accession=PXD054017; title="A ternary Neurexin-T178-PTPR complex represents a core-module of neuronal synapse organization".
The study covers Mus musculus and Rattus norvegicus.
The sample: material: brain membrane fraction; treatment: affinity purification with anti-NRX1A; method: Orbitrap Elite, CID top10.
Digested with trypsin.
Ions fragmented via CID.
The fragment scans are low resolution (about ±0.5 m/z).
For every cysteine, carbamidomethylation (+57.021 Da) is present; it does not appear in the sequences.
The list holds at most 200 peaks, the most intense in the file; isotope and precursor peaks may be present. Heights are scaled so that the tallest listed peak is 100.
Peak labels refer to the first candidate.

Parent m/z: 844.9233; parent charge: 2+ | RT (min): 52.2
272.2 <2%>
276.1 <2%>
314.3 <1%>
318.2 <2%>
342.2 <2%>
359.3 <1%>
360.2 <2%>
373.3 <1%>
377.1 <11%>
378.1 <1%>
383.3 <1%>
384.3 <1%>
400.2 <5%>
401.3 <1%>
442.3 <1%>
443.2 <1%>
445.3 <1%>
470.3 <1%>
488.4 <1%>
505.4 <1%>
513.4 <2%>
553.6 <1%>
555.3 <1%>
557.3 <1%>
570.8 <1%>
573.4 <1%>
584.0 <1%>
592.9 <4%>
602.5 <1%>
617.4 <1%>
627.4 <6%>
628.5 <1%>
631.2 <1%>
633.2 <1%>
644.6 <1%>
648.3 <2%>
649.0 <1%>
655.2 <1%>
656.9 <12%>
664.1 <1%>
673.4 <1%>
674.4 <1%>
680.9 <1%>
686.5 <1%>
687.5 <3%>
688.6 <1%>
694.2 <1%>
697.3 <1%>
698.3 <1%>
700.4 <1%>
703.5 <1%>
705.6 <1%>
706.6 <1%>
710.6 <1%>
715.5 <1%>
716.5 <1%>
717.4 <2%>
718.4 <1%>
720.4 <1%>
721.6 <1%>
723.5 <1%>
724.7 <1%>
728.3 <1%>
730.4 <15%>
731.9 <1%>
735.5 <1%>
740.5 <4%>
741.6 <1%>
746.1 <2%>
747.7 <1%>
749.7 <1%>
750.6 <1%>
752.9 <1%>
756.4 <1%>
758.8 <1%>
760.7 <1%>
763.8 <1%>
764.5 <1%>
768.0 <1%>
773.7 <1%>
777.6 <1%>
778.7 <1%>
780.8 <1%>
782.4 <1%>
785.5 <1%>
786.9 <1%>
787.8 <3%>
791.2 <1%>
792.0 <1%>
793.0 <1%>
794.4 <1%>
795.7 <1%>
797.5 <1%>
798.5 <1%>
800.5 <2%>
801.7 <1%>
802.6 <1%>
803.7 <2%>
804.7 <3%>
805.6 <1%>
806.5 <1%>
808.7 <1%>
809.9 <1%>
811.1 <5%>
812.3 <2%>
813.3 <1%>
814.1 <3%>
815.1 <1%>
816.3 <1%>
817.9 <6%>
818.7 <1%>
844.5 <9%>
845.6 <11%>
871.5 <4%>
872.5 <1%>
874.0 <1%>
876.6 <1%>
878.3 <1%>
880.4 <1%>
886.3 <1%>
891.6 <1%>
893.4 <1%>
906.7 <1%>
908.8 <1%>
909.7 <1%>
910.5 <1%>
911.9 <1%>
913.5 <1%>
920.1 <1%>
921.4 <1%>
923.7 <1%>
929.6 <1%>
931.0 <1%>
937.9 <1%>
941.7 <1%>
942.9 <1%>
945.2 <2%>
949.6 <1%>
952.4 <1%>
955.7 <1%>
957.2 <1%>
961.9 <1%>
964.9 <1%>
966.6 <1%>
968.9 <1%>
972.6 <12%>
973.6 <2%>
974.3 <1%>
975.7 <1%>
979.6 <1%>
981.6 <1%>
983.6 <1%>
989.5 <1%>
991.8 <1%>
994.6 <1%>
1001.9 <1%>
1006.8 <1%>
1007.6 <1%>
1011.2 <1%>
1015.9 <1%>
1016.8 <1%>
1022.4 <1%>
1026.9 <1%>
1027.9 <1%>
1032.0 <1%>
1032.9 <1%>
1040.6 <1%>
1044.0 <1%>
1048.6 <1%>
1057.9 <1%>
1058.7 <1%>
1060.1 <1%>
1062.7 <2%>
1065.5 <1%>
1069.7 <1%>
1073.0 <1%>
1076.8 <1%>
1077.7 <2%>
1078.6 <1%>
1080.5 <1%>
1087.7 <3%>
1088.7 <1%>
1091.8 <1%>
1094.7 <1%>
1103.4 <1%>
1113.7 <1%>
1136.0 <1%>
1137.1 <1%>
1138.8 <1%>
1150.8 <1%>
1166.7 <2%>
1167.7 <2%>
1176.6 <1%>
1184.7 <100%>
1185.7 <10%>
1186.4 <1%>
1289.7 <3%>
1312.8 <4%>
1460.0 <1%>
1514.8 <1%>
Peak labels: 400.2 = y3 +PQR; 513.4 = y4 +L; 627.4 = y5 +N; 740.5 = y6 +I; 871.5 = y7 +M; 972.6 = y8 +T; 1087.7 = y9 +D; 1184.7 = y10 +P; 592.9 = y10^2+; 1312.8 = y11 +K; 656.9 = y11^2+; 730.4 = y12^2+ +F; 787.8 = y13^2+ +D; 377.1 = b3 +NDF; 717.4 = b6 +KPD; 1062.7 = b9 +TMI; 1289.7 = b11 +NL; 360.2 = b3-17; 378.1 = b3 isotope; 401.3 = y3 isotope; 628.5 = y5 isotope; 718.4 = b6 isotope; 741.6 = y6 isotope; 872.5 = y7 isotope; 973.6 = y8 isotope; 1088.7 = y9 isotope; 1185.7 = y10 isotope
Best candidate: NDFKPDTMINLPQR - 0.99
Mods: none
Molecular formula: C73H117N21O23S
Monoisotopic mass: 1687.8352 Da
Share of listed intensity explained: 54%
Order not fixed by the main ion series: P12-R14